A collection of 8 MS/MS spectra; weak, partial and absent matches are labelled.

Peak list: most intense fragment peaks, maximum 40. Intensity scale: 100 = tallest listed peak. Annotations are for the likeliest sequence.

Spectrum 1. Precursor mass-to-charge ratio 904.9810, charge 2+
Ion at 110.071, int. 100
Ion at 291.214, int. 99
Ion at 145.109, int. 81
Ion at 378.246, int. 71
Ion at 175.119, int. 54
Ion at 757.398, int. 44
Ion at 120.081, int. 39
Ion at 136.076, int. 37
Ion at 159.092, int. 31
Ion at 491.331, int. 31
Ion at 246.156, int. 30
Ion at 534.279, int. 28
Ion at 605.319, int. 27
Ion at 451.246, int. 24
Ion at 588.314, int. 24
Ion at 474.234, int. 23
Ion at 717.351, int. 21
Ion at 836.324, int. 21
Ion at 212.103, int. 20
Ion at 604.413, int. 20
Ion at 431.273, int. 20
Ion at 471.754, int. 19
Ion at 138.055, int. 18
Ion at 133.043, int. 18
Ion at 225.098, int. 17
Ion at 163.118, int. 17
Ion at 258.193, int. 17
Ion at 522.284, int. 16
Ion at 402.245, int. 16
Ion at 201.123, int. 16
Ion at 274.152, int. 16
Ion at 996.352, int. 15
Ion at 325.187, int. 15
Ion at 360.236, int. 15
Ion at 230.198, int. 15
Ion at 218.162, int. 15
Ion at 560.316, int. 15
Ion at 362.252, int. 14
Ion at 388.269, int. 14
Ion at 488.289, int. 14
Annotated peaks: {"291.21": "y1", "246.16": "b1", "588.31": "b4", "717.35": "b5", "431.27": "y3-CH4SO", "218.16": "a1", "560.32": "a4", "145.11": "tag ion"}
Match: [iTRAQ4plex]-TLNDELEIIEGM[Oxidation]K[iTRAQ4plex]
Confidence: moderate
Other possibilities: -

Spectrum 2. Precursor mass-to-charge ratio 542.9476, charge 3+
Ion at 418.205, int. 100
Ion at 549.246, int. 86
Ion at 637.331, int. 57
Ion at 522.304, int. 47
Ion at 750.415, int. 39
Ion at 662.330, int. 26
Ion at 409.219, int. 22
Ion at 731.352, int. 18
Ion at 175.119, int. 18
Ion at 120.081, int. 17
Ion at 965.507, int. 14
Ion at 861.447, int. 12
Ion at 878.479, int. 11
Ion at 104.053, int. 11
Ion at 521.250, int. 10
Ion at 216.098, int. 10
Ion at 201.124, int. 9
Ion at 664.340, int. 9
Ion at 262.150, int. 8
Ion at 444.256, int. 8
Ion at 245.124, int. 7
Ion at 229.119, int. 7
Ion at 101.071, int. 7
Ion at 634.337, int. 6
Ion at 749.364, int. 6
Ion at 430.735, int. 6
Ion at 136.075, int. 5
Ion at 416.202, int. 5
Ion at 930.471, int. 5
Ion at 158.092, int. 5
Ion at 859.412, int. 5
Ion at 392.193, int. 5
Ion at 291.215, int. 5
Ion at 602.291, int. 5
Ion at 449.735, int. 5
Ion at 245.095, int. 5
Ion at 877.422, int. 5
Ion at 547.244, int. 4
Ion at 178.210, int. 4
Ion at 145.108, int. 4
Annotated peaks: {"175.12": "y1", "262.15": "y2", "409.22": "y3", "522.30": "y4", "637.33": "y5", "750.42": "y6", "878.48": "y7", "965.51": "y8", "418.21": "b3", "549.25": "b4", "662.33": "b5", "749.36": "b6", "877.42": "b7", "158.09": "y1-NH3", "245.12": "y2-NH3", "392.19": "y3-NH3", "861.45": "y7-NH3", "430.74": "y7-H2O(2+)", "731.35": "b6-H2O", "859.41": "b7-H2O", "521.25": "a4", "634.34": "a5", "201.12": "int LS", "216.10": "int SQ", "229.12": "int LD", "101.07": "imm. Q", "104.05": "imm. M", "120.08": "imm. F", "145.11": "tag ion"}
Match: [iTRAQ4plex]-ASDMLSQLDLFSR
Confidence: very strong
Other possibilities: -
Precursor mass error: +0.3 ppm

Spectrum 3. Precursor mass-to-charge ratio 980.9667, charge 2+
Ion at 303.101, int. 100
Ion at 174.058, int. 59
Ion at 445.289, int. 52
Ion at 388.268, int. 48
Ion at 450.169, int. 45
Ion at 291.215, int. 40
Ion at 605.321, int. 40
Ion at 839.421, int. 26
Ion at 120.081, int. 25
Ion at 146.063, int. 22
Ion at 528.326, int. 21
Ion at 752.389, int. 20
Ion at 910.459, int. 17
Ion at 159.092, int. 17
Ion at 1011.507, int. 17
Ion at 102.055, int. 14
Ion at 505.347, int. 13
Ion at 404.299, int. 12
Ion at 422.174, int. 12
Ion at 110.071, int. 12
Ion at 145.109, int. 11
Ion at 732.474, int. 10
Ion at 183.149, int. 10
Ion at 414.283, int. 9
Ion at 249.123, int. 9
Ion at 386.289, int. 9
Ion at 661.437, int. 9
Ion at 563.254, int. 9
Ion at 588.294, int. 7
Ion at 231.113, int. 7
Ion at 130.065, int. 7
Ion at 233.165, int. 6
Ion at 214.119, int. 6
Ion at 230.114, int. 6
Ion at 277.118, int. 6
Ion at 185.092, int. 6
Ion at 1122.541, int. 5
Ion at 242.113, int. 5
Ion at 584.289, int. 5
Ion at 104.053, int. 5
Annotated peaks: {"291.22": "y1", "388.27": "y2", "445.29": "y3", "605.32": "y4", "752.39": "y5", "839.42": "y6", "910.46": "y7", "1011.51": "y8", "174.06": "b1", "303.10": "b2", "450.17": "b3", "563.25": "b4", "588.29": "y4-NH3", "1122.54": "y9-NH3", "146.06": "a1", "422.17": "a3", "230.11": "int TQ", "249.12": "int EF-CO", "277.12": "int EF", "102.06": "imm. E", "104.05": "imm. M", "120.08": "imm. F", "145.11": "tag ion"}
Match: [Acetyl]-MEFLGTTQTASFC[Carbamidomethyl]GPK[iTRAQ4plex]
Confidence: very strong
Other possibilities: -
Precursor mass error: -0.2 ppm

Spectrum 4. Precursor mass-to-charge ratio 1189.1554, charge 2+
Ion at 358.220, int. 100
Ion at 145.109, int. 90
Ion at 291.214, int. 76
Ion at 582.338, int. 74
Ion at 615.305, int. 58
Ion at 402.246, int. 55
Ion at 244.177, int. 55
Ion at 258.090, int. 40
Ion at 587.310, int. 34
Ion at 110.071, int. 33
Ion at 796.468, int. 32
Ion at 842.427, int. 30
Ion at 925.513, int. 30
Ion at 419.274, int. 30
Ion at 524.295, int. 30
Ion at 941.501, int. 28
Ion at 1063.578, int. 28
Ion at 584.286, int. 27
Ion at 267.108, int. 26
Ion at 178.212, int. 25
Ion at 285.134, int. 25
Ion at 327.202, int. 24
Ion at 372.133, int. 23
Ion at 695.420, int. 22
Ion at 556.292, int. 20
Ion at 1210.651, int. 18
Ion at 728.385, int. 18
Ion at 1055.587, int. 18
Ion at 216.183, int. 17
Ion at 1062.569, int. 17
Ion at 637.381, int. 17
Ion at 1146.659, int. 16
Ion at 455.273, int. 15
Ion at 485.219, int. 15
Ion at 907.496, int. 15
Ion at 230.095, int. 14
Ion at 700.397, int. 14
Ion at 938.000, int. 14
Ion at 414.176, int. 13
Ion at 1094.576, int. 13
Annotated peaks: {"291.21": "y1", "419.27": "y2", "582.34": "y3", "695.42": "y4", "796.47": "y5", "925.51": "y6", "1062.57": "y7", "244.18": "b1", "358.22": "b2", "455.27": "b3", "615.31": "b4", "728.39": "b5", "842.43": "b7", "941.50": "b8", "402.25": "y2-NH3", "907.50": "y6-H2O", "216.18": "a1", "587.31": "a4", "700.40": "a5", "230.10": "int PC[Carbamidomethyl]-CO", "258.09": "int PC[Carbamidomethyl]", "267.11": "int HE", "285.13": "int FH", "327.20": "int IGGV", "372.13": "int NPC[Carbamidomethyl]", "414.18": "int FHE", "485.22": "int NPC[Carbamidomethyl]I", "584.29": "int PC[Carbamidomethyl]IGGV", "110.07": "imm. H", "145.11": "tag ion", "1063.58": "y7 13C"}
Match: [iTRAQ4plex]-VNPC[Carbamidomethyl]IGGVILFHETLYQK[iTRAQ4plex] via the M+1 peak
Confidence: strong
Other possibilities: -

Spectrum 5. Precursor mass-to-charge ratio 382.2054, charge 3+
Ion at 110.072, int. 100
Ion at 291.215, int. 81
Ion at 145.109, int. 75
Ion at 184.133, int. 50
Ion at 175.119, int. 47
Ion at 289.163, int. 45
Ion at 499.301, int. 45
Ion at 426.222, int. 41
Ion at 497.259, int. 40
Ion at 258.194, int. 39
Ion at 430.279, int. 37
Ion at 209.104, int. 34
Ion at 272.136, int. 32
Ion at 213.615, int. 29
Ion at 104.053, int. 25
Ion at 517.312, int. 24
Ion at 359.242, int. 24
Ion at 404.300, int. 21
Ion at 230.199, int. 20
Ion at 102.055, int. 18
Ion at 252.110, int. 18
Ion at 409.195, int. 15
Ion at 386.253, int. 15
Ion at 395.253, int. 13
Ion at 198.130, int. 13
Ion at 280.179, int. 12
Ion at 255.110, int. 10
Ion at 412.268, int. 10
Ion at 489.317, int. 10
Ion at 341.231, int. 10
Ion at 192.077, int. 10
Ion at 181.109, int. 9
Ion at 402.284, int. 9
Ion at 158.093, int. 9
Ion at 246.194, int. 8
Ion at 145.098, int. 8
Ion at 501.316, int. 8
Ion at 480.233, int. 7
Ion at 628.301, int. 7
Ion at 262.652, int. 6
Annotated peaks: {"175.12": "y1", "289.16": "y2", "426.22": "y3", "213.62": "y3(2+)", "497.26": "y4", "628.30": "y5", "258.19": "b1", "359.24": "b2", "430.28": "b3", "517.31": "b4", "158.09": "y1-NH3", "272.14": "y2-NH3", "409.20": "y3-NH3", "480.23": "y4-NH3", "341.23": "b2-H2O", "412.27": "b3-H2O", "499.30": "b4-H2O", "230.20": "a1", "402.28": "a3", "489.32": "a4", "181.11": "int AH-CO", "209.10": "int AH", "252.11": "int HN", "104.05": "imm. M", "110.07": "imm. H", "145.11": "tag ion"}
Match: [iTRAQ4plex]-ITASMAHNR
Confidence: very strong
Other possibilities: -
Precursor mass error: +0.3 ppm

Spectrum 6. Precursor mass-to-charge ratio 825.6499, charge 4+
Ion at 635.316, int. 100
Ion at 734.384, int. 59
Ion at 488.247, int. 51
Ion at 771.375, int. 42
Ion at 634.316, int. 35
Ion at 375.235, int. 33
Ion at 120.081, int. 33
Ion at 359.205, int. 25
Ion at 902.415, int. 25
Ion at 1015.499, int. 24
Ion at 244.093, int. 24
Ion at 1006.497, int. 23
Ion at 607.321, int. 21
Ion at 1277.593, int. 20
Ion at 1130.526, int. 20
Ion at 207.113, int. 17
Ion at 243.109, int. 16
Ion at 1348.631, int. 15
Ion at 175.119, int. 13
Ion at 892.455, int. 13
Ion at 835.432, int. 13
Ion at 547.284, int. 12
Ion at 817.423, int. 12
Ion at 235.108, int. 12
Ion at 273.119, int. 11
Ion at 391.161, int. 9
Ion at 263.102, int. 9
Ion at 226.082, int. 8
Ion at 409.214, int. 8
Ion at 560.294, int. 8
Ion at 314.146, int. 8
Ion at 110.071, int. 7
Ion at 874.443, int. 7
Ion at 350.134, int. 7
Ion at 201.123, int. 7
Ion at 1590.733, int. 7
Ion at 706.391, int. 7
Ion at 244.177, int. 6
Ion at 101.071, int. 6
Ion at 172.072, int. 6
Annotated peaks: {"175.12": "y1", "375.24": "y3", "547.28": "y5", "634.32": "y6", "771.38": "y7", "902.42": "y8", "1015.50": "y9", "1130.53": "y10", "1277.59": "y11", "1348.63": "y12", "1590.73": "y14", "244.18": "b1", "359.21": "b2", "488.25": "b3", "635.32": "b4", "734.38": "b5", "835.43": "b6", "892.46": "b7", "1006.50": "b8", "817.42": "b6-H2O", "874.44": "b7-H2O", "607.32": "a4", "706.39": "a5", "172.07": "int GN", "201.12": "int VT", "207.11": "int SF-CO", "235.11": "int SF", "243.11": "int NQ", "244.09": "int DQ", "263.10": "int FD", "273.12": "int TGN", "314.15": "int NQA", "350.13": "int SFD", "391.16": "int FDQ", "101.07": "imm. Q", "110.07": "imm. H", "120.08": "imm. F"}
Match: [iTRAQ4plex]-VDEFVTGNLSFDQINQAFDLMHSGDSIR
Confidence: very strong
Other possibilities: -
Precursor mass error: +0.6 ppm

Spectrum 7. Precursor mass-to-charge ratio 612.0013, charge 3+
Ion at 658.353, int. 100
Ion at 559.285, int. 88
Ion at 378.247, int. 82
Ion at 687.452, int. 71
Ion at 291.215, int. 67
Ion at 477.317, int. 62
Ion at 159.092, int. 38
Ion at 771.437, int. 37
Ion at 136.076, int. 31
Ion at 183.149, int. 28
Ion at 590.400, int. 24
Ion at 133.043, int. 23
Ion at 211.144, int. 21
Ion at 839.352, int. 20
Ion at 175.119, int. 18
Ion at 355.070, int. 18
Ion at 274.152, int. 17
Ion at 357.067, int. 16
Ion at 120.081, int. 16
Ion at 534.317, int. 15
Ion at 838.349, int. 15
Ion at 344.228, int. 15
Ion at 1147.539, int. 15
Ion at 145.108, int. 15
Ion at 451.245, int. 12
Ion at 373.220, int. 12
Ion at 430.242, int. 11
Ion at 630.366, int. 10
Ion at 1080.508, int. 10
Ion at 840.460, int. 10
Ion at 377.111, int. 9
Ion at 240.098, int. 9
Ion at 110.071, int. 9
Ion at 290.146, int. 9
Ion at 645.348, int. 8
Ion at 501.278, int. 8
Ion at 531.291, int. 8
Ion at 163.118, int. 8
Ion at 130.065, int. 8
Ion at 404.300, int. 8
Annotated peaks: {"291.22": "y1", "378.25": "y2", "477.32": "y3", "590.40": "y4", "687.45": "y5", "344.23": "y5(2+)", "274.15": "b1", "373.22": "b2", "430.24": "b3", "559.29": "b4", "658.35": "b5", "771.44": "b6", "1147.54": "b9", "531.29": "a4", "183.15": "int PL-CO", "211.14": "int PL", "377.11": "int C[Carbamidomethyl]TD", "133.04": "imm. C(cam)", "145.11": "tag ion"}
Match: [iTRAQ4plex]-EVGEVLC[Carbamidomethyl]TDPLVSK[iTRAQ4plex]
Confidence: very strong
Other possibilities: -
Precursor mass error: +1.3 ppm

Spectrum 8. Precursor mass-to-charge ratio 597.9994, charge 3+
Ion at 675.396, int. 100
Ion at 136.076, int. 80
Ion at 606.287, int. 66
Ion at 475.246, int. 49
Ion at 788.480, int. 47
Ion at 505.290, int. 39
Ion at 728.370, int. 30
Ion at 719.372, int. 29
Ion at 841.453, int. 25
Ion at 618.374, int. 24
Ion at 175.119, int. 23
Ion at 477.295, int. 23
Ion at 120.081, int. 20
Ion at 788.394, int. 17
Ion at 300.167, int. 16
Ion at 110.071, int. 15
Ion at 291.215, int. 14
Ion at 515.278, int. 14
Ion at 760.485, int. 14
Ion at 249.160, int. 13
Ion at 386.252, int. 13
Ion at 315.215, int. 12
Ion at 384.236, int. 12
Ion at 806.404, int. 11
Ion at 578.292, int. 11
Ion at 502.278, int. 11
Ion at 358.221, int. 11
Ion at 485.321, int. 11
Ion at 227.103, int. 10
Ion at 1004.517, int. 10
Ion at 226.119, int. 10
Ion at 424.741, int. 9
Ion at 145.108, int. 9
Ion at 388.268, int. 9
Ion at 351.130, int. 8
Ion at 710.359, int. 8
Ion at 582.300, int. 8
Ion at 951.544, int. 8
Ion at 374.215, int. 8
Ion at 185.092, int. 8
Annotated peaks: {"175.12": "y1", "374.22": "y3", "502.28": "y4", "300.17": "y5(2+)", "728.37": "y6", "841.45": "y7", "1004.52": "y8", "358.22": "b2", "505.29": "b3", "618.37": "b4", "675.40": "b5", "788.48": "b6", "951.54": "b7", "582.30": "y5-NH3", "710.36": "y6-H2O", "477.30": "a3", "760.49": "a6", "226.12": "int PQ", "227.10": "int EP", "120.08": "imm. F", "136.08": "imm. Y", "145.11": "tag ion"}
Match: [iTRAQ4plex]-VNFLGLYLEPQQAR
Confidence: very strong
Other possibilities: -
Precursor mass error: -2.1 ppm

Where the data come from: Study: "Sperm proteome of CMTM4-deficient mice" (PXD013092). Organism: Mus musculus. The peptides result from digestion with trypsin. What were the spectra measured on? Q Exactive.